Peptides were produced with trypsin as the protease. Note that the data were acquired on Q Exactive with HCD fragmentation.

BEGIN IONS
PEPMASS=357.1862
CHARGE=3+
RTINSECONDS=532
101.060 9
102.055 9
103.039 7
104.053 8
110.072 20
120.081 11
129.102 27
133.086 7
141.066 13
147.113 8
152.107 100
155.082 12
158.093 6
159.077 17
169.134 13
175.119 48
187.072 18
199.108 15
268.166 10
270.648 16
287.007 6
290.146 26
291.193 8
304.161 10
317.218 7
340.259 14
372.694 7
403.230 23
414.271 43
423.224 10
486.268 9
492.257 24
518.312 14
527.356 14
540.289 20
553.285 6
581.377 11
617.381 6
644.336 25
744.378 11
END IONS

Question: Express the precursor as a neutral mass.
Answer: Neutral mass = 3 × (m/z − 1.00728) = 1068.537 Da.

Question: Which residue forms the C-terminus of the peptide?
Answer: R, that is, arginine.

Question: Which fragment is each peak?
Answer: y1 at 175.119; y2 at 304.161; y3 at 403.230; y4 at 540.289; y4^2 at 270.648; y6 at 744.378; y6^2 at 372.694; y1-NH3 at 158.093; a1 at 102.055; immonium H at 110.072; immonium F at 120.081

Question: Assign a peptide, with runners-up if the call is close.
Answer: EK(cr)GFHVER (prob. 0.99)

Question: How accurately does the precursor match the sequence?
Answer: The theoretical value, m/z 357.1857, yields a relative error of +1.4 ppm.

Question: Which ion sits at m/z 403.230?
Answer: Peak m/z 403.230 -> y3: the last 3 residues (VER), charge 1+.